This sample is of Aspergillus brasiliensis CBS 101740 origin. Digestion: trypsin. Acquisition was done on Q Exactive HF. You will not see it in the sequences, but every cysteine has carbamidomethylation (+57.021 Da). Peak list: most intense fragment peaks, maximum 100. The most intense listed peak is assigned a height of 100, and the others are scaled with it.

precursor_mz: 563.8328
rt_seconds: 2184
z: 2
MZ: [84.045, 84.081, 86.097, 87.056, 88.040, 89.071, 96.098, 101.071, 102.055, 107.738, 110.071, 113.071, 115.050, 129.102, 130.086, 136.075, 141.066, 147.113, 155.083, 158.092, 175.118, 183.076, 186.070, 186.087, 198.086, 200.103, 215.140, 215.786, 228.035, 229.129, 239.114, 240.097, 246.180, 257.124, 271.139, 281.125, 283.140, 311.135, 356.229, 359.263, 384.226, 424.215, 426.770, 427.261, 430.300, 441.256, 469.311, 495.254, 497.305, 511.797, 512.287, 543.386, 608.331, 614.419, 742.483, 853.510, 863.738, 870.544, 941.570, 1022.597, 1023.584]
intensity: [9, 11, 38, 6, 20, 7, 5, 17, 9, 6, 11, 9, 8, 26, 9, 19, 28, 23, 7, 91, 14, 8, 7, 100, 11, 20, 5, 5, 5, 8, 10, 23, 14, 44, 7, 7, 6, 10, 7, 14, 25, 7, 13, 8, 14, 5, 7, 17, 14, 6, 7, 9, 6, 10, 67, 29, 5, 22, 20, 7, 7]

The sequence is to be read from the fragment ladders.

The neutral mass of the precursor (m/z 563.8328, 2+) is 1125.651 Da.

y ladder, starting at 19.018 for water plus a proton, read from the C-terminus:
y1 147.113: +128.095 = K
y2 246.180: +99.067 = V
y3 359.263: +113.083 = L/I
y4 430.300: +71.037 = A
y5 543.386: +113.086 = L/I
y6 614.419: +71.033 = A
y? 742.483: +128.064 = maybe Q, or A + G; order not shown
y? 870.544: +128.061 = Q
y? 941.570: +71.026 = A
From the final y ion to the full peptide (MH+): 185.09 = maybe A + N, or G + Q; order not shown

In the b series, reading runs from the N-terminus and begins at a proton (1.007):
b2 186.087: +185.080 = maybe A + N, or G + Q; order not shown
b3 257.124: +71.037 = A

These steps get as far as [185.080]AQ[128.064]ALALVK, leaving the gaps open. L stands for leucine or isoleucine, which have the same mass.

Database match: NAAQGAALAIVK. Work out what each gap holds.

The gap of 185.080 is NA, calculated 185.080.
The gap of 128.064 is GA, calculated 128.059.
Total: 1125.651 Da calculated, 1125.651 Da from the precursor.

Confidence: firm
Fragment matches: 186.087 [b2], 158.092 [a2], 742.483 [y8], 257.124 [b3], 86.097 [imm L/I], 853.510 [y9-NH3], 129.102 [y1-H2O], 240.097 [b3-NH3], 147.113 [y1], 870.544 [y9], 200.103 [int AQ], 941.570 [y10], 101.071 [imm Q], 430.300 [y4], 246.180 [y2], 359.263 [y3], 84.081 [imm K-NH3], 614.419 [y6], 239.114 [b3-H2O], 130.086 [y1-NH3], 84.045 [imm Q-NH3], 543.386 [y5], 229.129 [a3], 427.261 [y9-NH3++], 271.139 [int AAQ], 87.056 [a1]